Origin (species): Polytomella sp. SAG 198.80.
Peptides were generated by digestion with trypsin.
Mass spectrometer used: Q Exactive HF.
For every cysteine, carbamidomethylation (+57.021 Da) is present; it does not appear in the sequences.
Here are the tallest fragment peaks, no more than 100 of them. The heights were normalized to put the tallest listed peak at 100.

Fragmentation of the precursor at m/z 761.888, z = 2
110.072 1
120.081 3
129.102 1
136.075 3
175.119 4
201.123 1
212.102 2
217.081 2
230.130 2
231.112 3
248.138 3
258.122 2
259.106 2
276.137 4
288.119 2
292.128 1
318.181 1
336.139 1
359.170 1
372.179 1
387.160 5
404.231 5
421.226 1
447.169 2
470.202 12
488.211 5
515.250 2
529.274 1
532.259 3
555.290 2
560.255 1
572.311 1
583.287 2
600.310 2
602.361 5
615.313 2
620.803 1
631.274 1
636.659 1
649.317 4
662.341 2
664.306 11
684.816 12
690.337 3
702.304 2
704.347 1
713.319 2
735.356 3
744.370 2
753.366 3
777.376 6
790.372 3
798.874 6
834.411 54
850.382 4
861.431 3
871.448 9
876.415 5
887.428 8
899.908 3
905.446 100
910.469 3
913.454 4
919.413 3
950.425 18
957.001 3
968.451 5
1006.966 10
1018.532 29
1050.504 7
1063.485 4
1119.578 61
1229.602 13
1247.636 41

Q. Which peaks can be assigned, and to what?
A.
ion	m/z
y_9	905.446
y_11	1119.578
y_8	834.411
y_12	1247.636
y_10	1018.532
y_6	664.306
b_4-NH3	488.211
b_2	276.137
y_1	175.119
imm(F)	120.081
a_2	248.138
precursor-NH3++	753.366
b_2-H2O	258.122
b_5-H2O	600.310
y_12-H2O++	615.313
b_2-NH3	259.106
y_5-H2O	515.250
EGT internal	288.119

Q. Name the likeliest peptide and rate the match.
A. QFQTIAGLMEGTAR (prob. 99%)

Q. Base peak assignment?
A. The peak at m/z 905.446 comes from y_9, that is, the last 9 residues (AGLMEGTAR), charge 1+.

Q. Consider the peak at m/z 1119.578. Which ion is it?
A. Ion y_11 is the peak at m/z 1119.578: the last 11 residues (TIAGLMEGTAR), charge 1+.

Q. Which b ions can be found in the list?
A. b2.

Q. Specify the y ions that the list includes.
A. y1, y6, y8, y9, y10, y11 and y12.